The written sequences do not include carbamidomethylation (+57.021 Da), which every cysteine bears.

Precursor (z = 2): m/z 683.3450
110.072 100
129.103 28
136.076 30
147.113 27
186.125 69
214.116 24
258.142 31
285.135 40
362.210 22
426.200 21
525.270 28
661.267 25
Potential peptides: {"HFDQSILYSQK": 0.90}
Modified residues: none
Formula: C62H92N16O19
Explained intensity: 69%
Cleavages seen: 4 of 10
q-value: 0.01
Protein match: Hydroxymethylglutaryl-CoA synthase (mvaS, A0A0H2ZLW5)
Protein's organism: Streptococcus pneumoniae
Observed mass: 1364.675 Da
Residues the ladder does not order: H1-F2, D3-L7, S9-Q10
Explained peaks: 110.072 -> H immonium, 129.103 -> y1-H2O, 136.076 -> Y immonium, 147.113 -> y1, 258.142 -> y2-NH3, 285.135 -> b2, 362.210 -> y3, 525.270 -> y4

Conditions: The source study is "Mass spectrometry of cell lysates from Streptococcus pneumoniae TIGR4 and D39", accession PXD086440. Species listed for the study: Streptococcus pneumoniae TIGR4 and Streptococcus pneumoniae D39. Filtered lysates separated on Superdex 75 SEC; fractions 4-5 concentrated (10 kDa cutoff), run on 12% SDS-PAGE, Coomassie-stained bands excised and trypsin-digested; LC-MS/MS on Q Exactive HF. Digestion was done with trypsin. Acquisition instrument: Q Exactive HF.